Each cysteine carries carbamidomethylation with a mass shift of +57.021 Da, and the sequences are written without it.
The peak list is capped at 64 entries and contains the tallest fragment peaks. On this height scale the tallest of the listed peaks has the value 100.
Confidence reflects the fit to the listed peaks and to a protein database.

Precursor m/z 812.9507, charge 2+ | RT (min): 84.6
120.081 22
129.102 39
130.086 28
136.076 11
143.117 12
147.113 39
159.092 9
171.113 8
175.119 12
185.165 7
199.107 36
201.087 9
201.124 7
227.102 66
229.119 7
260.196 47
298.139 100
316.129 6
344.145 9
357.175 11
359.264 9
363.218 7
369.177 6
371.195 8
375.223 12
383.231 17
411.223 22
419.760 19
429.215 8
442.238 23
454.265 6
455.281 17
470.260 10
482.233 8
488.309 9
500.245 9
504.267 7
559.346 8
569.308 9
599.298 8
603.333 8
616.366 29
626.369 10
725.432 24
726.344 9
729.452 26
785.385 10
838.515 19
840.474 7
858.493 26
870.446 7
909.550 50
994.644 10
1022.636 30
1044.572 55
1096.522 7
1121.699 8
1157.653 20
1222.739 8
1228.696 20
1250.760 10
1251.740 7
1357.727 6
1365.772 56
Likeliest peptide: VAPEALWELGAEVIK (almost certain, 99%)
Matched intensity: 48%
Precursor neutral mass: 1623.887 Da
Order not fixed by the main ion series: V1-A2
Assignments:
129.102,y1-H2O+
130.086,y1-NH3+
143.117,a2+
147.113,y1+
159.092,W immonium
171.113,b2+
260.196,y2+
298.139,internal APE
357.175,internal GAEV
359.264,y3+
369.177,internal APEA
371.195,internal ELGA
411.223,internal PEAL
429.215,internal LWE
488.309,y4+
559.346,y5+
616.366,y6+
726.344,internal PEALWE
729.452,y7+
840.474,y8-H2O+
858.493,y8+
1044.572,y9+
1157.653,y10+
1228.696,y11+
1357.727,y12+

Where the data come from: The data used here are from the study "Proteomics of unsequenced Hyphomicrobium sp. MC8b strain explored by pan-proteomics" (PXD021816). The sample was sourced from Hyphomicrobium sp. MC8b. The sample: strain: MC8b; material: cells; medium: mineral minimal medium; time: exponential phase; genome: PRJEB40967. Digestion enzyme: trypsin. Instrument used: Q Exactive HF.